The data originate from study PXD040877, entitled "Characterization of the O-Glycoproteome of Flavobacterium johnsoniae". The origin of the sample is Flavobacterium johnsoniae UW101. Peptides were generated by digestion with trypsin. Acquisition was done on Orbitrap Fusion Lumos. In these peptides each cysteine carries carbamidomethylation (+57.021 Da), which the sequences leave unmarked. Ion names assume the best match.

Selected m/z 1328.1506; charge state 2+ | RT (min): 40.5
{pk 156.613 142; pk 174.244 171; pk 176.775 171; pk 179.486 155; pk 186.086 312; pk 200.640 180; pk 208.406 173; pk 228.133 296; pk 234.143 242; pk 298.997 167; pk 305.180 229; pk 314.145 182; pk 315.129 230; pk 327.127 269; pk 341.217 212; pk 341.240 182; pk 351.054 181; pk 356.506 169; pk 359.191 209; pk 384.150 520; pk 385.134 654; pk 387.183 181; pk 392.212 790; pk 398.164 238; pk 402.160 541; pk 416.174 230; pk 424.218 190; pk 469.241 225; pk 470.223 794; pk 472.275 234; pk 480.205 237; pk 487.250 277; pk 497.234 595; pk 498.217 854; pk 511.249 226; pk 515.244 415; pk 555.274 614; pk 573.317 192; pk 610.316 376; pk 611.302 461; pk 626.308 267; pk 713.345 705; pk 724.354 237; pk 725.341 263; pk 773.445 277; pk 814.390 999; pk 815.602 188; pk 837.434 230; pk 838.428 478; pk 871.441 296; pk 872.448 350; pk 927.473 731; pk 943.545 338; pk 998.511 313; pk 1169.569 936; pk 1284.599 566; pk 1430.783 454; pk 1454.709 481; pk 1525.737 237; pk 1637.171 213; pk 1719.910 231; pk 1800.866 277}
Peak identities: 234.143: y2 +SK, 305.180: y3 +A, 392.212: y4 +S, 555.274: y5 +Y, 626.308: y6 +A, 713.345: y7 +S, 814.390: y8 +T, 927.473: y9 +L, 998.511: y10 +A, 1169.569: y12 +GN, 1284.599: y13 +N[+0.9840], 1454.709: y15 +GL, 1525.737: y16 +A, 1800.866: y19 +SST, 402.160: b4, 515.244: b5 +I, 384.150: b4-H2O, 385.134: b4-NH3, 497.234: b5-H2O, 498.217: b5-NH3, 610.316: b6-H2O, 611.302: b6-NH3, 724.354: b7-H2O, 725.341: b7-NH3, 838.428: b8-NH3, 487.250: a5, 186.086: internal NA, 228.133: internal IN, 341.217: internal IIN, 387.183: internal TGDI
Peptide candidates:
- QTGDIINISSTAGLN[+0.9840]GNALTSAYSASK (confidence 0.99)
Monoisotopic mass: 2654.3035 Da; Precursor mass error: -6.4 ppm; Share of listed intensity explained: 65%; Backbone bonds with an ion: 16 of 26; Organism: Flavobacterium johnsoniae; Neutral mass: 2654.287 Da; Stretches of unproven order: Q1-D4, I6-I8, S9-T11, G13-L14, G16-N17, S26-K27